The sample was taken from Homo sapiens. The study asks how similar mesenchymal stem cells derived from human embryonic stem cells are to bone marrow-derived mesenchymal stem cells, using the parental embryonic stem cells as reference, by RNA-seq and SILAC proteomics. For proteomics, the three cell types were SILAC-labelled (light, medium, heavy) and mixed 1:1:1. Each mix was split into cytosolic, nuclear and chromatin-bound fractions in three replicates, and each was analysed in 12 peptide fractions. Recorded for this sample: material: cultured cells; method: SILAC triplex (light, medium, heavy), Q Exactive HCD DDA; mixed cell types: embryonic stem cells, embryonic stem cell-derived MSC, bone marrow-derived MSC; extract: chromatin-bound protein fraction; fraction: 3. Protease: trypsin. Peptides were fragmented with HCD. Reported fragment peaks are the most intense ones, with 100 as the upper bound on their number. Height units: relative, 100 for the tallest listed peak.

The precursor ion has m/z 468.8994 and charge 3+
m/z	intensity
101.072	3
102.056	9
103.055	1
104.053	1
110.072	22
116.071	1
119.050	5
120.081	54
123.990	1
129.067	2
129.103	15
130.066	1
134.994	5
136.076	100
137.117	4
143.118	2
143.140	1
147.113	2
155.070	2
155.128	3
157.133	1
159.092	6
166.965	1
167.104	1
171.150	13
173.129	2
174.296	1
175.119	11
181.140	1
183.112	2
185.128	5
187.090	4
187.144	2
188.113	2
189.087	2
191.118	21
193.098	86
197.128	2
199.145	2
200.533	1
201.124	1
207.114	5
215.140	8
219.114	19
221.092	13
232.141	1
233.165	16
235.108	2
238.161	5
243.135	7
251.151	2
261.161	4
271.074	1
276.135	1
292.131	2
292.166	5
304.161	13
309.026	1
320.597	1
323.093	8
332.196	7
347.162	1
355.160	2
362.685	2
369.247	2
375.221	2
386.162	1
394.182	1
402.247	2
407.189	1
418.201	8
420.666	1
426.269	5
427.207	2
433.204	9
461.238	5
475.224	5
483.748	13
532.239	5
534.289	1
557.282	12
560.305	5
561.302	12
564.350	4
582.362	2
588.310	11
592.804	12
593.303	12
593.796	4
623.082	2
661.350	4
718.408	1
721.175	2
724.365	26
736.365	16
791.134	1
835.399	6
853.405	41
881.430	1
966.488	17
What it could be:
- GYAFIEYKEER (0.99)
Monoisotopic mass: 1403.6721 Da
Mass error: +3.0 ppm
Source protein: U11/U12 small nuclear ribonucleoprotein 35 kDa protein (SNRNP35, Q16560)
Protein positions: 93-103
Protein's organism: Homo sapiens
Neutral mass: 1403.676 Da
Matched peaks:
* 102.056 = immonium E
* 120.081 = immonium F
* 136.076 = immonium Y
* 175.119 = y(1)
* 191.118 = AF-CO internal
* 193.098 = a(2)
* 207.114 = YA-CO internal
* 215.140 = IE-CO internal
* 219.114 = AF internal
* 221.092 = b(2)
* 233.165 = FI-CO internal
* 235.108 = YA internal
* 243.135 = IE internal
* 261.161 = FI internal
* 292.131 = b(3)
* 292.166 = YK internal
* 304.161 = y(2)
* 332.196 = AFI internal
* 362.685 = y(5)++
* 418.201 = y(6)-H2O++
* 427.207 = y(6)++
* 433.204 = y(3)
* 461.238 = AFIE internal
* 483.748 = y(7)++
* 534.289 = IEYK internal
* 557.282 = y(8)++
* 561.302 = y(4)
* 592.804 = y(9)++
* 593.303 = y(9)++ 13C
* 724.365 = y(5)
* 835.399 = y(6)-H2O
* 853.405 = y(6)
* 966.488 = y(7)